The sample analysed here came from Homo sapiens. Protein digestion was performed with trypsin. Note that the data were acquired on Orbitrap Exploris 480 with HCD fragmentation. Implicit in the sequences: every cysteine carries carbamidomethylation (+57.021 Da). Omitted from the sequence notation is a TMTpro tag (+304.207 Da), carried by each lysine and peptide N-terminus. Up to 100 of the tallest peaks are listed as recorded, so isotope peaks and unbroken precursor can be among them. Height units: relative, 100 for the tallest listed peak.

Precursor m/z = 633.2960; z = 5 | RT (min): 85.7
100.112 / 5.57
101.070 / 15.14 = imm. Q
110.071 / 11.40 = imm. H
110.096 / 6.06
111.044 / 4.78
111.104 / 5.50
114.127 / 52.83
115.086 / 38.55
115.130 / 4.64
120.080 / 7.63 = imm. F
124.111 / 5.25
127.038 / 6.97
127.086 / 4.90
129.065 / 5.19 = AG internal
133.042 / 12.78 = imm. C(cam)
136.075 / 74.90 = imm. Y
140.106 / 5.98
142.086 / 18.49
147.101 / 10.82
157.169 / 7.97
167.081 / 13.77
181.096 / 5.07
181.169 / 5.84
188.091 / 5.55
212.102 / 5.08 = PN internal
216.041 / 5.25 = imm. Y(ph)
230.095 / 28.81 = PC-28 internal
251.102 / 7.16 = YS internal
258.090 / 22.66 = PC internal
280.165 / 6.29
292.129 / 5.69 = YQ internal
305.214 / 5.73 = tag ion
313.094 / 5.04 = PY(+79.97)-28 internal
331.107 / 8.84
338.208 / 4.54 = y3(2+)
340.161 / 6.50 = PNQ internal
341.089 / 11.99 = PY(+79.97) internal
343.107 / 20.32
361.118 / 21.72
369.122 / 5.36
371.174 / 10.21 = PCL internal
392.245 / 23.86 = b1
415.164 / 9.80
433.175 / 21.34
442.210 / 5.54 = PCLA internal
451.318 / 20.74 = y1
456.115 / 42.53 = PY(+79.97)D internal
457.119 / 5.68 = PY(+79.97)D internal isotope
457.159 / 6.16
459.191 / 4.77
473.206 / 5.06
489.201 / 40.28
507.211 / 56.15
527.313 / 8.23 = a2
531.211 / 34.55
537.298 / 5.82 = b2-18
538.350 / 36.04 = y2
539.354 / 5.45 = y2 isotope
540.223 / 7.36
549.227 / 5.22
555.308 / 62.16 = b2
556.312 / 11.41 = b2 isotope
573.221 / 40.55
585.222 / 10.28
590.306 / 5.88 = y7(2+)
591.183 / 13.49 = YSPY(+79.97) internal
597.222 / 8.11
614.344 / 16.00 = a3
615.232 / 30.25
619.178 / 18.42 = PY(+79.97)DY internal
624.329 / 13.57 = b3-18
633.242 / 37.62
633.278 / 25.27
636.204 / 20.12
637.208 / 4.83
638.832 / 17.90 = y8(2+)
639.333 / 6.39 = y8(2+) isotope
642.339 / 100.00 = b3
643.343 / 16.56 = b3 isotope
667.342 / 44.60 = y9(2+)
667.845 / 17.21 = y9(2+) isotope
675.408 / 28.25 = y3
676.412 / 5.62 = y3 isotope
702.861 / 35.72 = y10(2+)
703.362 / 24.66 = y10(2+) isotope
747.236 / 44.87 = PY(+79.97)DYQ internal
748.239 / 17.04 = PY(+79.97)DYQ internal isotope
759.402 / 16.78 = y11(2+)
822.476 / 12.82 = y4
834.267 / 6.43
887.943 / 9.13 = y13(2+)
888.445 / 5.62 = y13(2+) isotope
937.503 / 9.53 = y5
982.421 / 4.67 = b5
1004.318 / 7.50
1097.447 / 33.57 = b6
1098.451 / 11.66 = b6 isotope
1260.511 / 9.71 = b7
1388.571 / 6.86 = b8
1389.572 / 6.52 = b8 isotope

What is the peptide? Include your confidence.
SYSPY(+79.97)DYQPCLAGPNQDFHSK
Match confidence: 99%
Other candidates: n/a

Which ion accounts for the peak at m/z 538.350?
m/z 538.350 is identified as y2, representing the last 2 residues (SK), charge 1+.